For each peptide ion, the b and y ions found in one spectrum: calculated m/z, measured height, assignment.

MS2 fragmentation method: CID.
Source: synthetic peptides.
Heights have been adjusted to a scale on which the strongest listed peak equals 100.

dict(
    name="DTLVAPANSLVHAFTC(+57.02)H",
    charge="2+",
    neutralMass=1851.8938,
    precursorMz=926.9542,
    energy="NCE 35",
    masses=np.array([316.107, 330.166, 417.155, 429.234, 500.271, 564.224, 593.277, 628.796, 635.261, 668.361, 677.322, 712.841, 762.375, 772.320, 782.404, 818.917, 849.419, 869.436, 871.388, 982.520, 984.472, 1071.504, 1081.589, 1185.547, 1218.648, 1256.584, 1289.685, 1353.637, 1424.674, 1436.753, 1523.742, 1537.801, 1697.832]),
    heights=np.array([2, 7, 7, 11, 11, 9, 2, 2, 11, 6, 64, 59, 19, 28, 1, 10, 2, 21, 15, 2, 6, 9, 4, 8, 6, 5, 6, 100, 31, 8, 2, 3, 3]),
    annotation=["y2", "b3", "y3", "b4", "b5", "y4", "y10^2", "y11^2", "y5", "b7", "y12^2", "y13^2", "y14^2", "y6", "b8", "y15^2", "b16^2", "b9", "y7", "b10", "y8", "y9", "b11", "y10", "b12", "y11", "b13", "y12", "y13", "b14", "y14", "b15", "b16"]
)

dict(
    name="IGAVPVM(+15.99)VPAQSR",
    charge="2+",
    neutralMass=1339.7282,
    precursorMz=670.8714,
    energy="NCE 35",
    masses=np.array([242.150, 341.218, 500.766, 537.340, 550.300, 558.299, 614.329, 657.368, 684.375, 783.443, 804.403, 903.472, 1000.524, 1079.592]),
    heights=np.array([9, 13, 78, 2, 11, 15, 1, 5, 2, 7, 7, 2, 100, 1]),
    annotation=["b3", "b4", "y9^2", "b6", "y10^2", "y5", "y12^2", "y6", "b7", "b8", "y7", "y8", "y9", "b11"]
)

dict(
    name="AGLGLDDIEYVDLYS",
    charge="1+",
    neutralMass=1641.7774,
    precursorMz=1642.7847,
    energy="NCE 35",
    masses=np.array([527.282, 642.309, 755.393, 884.436, 888.399, 1001.483, 1047.499, 1116.510, 1146.568, 1261.595, 1374.679, 1514.726, 1537.742]),
    heights=np.array([2, 2, 7, 10, 1, 1, 15, 2, 38, 42, 58, 2, 100]),
    annotation=["b6", "b7", "b8", "b9", "y7", "y8", "b10", "y9", "b11", "b12", "b13", "y13", "b14"]
)

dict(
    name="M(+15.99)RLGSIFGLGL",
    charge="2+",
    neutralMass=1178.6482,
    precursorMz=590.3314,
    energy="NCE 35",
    masses=np.array([189.123, 302.207, 304.144, 359.229, 411.221, 417.228, 439.731, 474.249, 496.273, 506.297, 524.784, 561.281, 619.381, 674.365, 706.413, 763.435, 821.434, 876.519, 878.455, 991.539, 1048.561]),
    heights=np.array([16, 5, 4, 13, 1, 7, 31, 8, 100, 34, 87, 6, 4, 42, 2, 4, 40, 5, 39, 44, 6]),
    annotation=["y2", "y3", "b2", "y4", "b7^2", "b3", "b8^2", "b4", "b9^2", "y5", "b10^2", "b5", "y6", "b6", "y7", "y8", "b7", "y9", "b8", "b9", "b10"]
)

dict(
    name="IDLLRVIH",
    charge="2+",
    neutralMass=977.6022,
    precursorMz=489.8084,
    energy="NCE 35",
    masses=np.array([156.077, 229.118, 269.161, 319.211, 342.202, 355.732, 368.229, 375.753, 433.266, 524.330, 611.388, 637.414, 710.456, 750.498, 823.540, 865.525]),
    heights=np.array([34, 7, 6, 1, 7, 1, 4, 100, 26, 14, 6, 18, 15, 18, 86, 10]),
    annotation=["y1", "b2", "y2", "y5^2", "b3", "b6^2", "y3", "y6^2", "y7^2", "y4", "b5", "y5", "b6", "y6", "b7", "y7"]
)

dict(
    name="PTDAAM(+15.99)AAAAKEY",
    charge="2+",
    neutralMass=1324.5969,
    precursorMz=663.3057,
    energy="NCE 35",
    masses=np.array([199.108, 311.124, 314.135, 326.669, 362.187, 385.172, 439.219, 456.209, 471.223, 508.247, 510.256, 564.255, 572.769, 581.293, 603.244, 652.330, 674.281, 723.367, 745.319, 816.356, 870.403, 887.393, 941.440, 1012.477, 1015.488, 1127.504, 1144.530, 1228.551]),
    heights=np.array([2, 8, 12, 2, 2, 9, 29, 13, 6, 4, 21, 18, 100, 34, 8, 12, 7, 16, 18, 23, 16, 33, 14, 10, 25, 18, 3, 5]),
    annotation=["b2", "y2", "b3", "y6^2", "y7^2", "b4", "y3", "b5", "y9^2", "b11^2", "y4", "y11^2", "b12^2", "y5", "b6", "y6", "b7", "y7", "b8", "b9", "y8", "b10", "y9", "y10", "b11", "y11", "b12", "y12"]
)

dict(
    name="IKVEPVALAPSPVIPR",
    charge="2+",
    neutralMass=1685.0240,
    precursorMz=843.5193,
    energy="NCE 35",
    masses=np.array([242.186, 272.172, 341.255, 385.256, 425.773, 470.297, 510.814, 553.334, 567.350, 581.377, 608.874, 666.419, 668.409, 673.396, 722.930, 737.456, 765.462, 786.977, 836.499, 850.540, 921.577, 949.583, 1020.620, 1105.662, 1119.688, 1216.741, 1301.783, 1345.784, 1414.867, 1444.852]),
    heights=np.array([1, 5, 5, 18, 2, 12, 2, 2, 1, 11, 3, 6, 3, 2, 1, 18, 96, 11, 48, 6, 41, 29, 24, 3, 6, 100, 4, 17, 9, 21]),
    annotation=["b2", "y2", "b3", "y3", "b8^2", "b4", "y10^2", "b11^2", "b5", "y5", "y12^2", "b6", "y6", "y13^2", "y14^2", "b7", "y7", "y15^2", "y8", "b8", "b9", "y9", "y10", "b11", "y11", "y12", "b13", "y13", "b14", "y14"]
)

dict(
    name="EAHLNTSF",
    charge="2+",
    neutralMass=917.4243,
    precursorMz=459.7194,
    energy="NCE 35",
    masses=np.array([166.086, 253.118, 338.146, 354.166, 359.680, 377.180, 451.230, 468.209, 565.273, 581.293, 666.321, 718.352, 753.353]),
    heights=np.array([75, 19, 2, 15, 22, 29, 60, 1, 9, 1, 18, 6, 100]),
    annotation=["y1", "y2", "b3", "y3", "y6^2", "b7^2", "b4", "y4", "b5", "y5", "b6", "y6", "b7"]
)

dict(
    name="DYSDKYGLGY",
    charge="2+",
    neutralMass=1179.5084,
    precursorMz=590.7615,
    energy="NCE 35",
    masses=np.array([182.081, 239.103, 279.098, 352.187, 366.130, 409.208, 451.716, 481.157, 500.225, 533.248, 572.271, 609.251, 700.366, 772.315, 815.393, 829.336, 902.425, 942.420, 999.442]),
    heights=np.array([11, 19, 30, 2, 11, 6, 2, 12, 18, 3, 30, 6, 8, 7, 20, 4, 100, 31, 21]),
    annotation=["y1", "y2", "b2", "y3", "b3", "y4", "y8^2", "b4", "b9^2", "y9^2", "y5", "b5", "y6", "b6", "y7", "b7", "y8", "b8", "b9"]
)